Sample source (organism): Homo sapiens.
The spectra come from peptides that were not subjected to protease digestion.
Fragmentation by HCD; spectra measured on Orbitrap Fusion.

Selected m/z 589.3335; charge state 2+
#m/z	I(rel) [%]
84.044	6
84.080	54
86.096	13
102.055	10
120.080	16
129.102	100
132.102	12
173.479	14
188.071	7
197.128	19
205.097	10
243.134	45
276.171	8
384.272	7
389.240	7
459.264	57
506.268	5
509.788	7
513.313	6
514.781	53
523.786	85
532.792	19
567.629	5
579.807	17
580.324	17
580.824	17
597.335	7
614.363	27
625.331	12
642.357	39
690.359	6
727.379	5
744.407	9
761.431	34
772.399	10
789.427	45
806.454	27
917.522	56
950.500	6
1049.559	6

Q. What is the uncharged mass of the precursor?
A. Using (m/z − 1.00728) × 2, the mass is 1176.652 Da.

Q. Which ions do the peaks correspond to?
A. 132.102 (y1) | 389.240 (y3) | 950.500 (y7) | 1049.559 (y8) | 384.272 (b3) | 513.313 (b4) | 642.357 (b5) | 789.427 (b6) | 917.522 (b7) | 459.264 (b7++) | 523.786 (b8++) | 243.134 (y2-H2O) | 625.331 (b5-NH3) | 772.399 (b6-NH3) | 514.781 (b8-H2O++) | 614.363 (a5) | 761.431 (a6) | 580.324 (precursor-H2O++) | 580.824 (precursor-NH3++) | 276.171 (int. FK) | 84.044 (immonium E-H2O) | 84.080 (immonium K-NH3) | 86.096 (immonium L/I) | 102.055 (immonium E) | 120.080 (immonium F)

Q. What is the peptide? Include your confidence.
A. KVREEFKEL
Match confidence: near certain, 99%
Close rivals: -

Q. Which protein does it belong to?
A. Prelamin-A/C (LMNA, P02545), residues 108 to 116.